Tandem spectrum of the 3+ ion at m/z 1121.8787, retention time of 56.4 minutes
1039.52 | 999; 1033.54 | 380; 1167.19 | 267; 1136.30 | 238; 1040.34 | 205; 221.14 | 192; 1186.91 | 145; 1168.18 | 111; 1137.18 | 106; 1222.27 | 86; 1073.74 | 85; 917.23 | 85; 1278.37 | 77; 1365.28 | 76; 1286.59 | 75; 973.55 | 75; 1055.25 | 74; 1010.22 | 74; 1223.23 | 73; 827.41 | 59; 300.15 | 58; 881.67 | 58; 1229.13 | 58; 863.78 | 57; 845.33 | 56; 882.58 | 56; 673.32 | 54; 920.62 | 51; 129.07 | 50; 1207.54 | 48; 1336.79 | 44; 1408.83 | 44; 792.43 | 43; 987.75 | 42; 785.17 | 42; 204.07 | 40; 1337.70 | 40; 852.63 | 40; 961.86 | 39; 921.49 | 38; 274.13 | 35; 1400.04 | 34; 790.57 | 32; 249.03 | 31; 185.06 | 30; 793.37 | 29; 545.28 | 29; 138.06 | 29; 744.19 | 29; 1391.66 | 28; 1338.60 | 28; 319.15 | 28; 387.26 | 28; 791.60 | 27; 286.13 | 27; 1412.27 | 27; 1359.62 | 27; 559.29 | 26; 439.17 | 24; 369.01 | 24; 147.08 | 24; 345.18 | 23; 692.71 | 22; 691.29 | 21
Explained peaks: 129.07 = y(1)-18, 147.08 = y(1), 221.14 = a(2), 249.03 = b(2), 319.15 = y(3), 559.29 = y(5)-18, 673.32 = y(6)-18, 691.29 = y(6), 792.43 = y(7), 917.23 = y(16)^2, 920.62 = y(8), 973.55 = y(17)^2, 1033.54 = y(29)-18^3 or y(29)-17^3, 1039.52 = y(29)^3, 1136.30 = y(20)^2, 1186.91 = y(21)^2, 1222.27 = y(22)^2, 1336.79 = y(24)^2, 1365.28 = y(25)^2, 1391.66 = y(12), 1408.83 = y(26)^2
Rank 1: TFPSDSGTQATPDLLKGQQELTQQTNEETAK 99%
Molecular formula: C141H227N39O56
Share of listed intensity explained: 53%
Bonds covered: 15 of 30
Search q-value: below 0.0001
Protein match: Cgnl1 protein (Cgnl1, B2RY19)
Location: 523-553
Measured neutral mass: 3362.614 Da
Order taken from the database: T1-F2, P3-D5, T8-Q9, P12-L14, K16-Q19, E20-Q23, N26-E28, T29-A30

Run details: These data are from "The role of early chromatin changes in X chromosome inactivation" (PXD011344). Sample source (organism): Mus musculus. Experimental condition: strain: TX1072 female embryonic stem cell line or derived clone; material: embryonic stem cell nuclear extract; extract: anti-FLAG immunoprecipitation, on-bead digest. The peptides come from proteins digested with trypsin. MS/MS on Orbitrap Fusion, fragmentation by HCD. Fragments were measured at unit resolution, so match them within 0.5 m/z.